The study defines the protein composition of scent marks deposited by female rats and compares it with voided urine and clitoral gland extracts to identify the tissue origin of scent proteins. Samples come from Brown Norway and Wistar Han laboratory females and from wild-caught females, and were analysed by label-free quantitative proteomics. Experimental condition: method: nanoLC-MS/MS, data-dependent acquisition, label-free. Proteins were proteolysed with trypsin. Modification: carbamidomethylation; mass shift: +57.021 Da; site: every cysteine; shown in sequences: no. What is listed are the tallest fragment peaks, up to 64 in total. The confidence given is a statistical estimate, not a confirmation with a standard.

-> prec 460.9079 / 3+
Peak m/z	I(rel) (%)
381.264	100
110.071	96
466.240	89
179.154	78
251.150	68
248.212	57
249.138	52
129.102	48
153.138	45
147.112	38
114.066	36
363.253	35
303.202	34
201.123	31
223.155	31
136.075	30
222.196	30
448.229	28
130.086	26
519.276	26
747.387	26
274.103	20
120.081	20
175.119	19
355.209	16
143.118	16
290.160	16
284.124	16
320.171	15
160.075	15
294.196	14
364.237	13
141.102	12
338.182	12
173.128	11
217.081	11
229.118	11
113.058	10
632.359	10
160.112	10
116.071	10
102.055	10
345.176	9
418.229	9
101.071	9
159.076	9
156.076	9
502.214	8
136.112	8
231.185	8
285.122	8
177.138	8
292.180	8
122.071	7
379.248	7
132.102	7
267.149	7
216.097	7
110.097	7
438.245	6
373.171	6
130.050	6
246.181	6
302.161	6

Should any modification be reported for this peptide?
No, there is none to report.

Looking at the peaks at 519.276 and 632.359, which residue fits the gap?
For a gap of 113.083, the match is leucine or isoleucine (L/I), with residue mass 113.084.

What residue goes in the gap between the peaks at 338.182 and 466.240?
Difference 128.058, in line with glutamine (Q) (residue mass 128.059).

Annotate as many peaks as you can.
147.112 → y1
246.181 → y2
303.202 → y3
418.229 → y4
519.276 → y5
632.359 → y6
747.387 → y7
251.150 → b2
338.182 → b3
466.240 → b4
129.102 → y1-H2O
130.086 → y1-NH3
320.171 → b3-H2O
448.229 → b4-H2O
223.155 → a2
438.245 → a4
274.103 → int TDG
284.124 → int PAD
373.171 → int TDGV
101.071 → imm Q
110.071 → imm H

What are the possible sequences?
HLSQPADITDGVK [99%]

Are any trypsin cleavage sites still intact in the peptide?
Zero missed sites.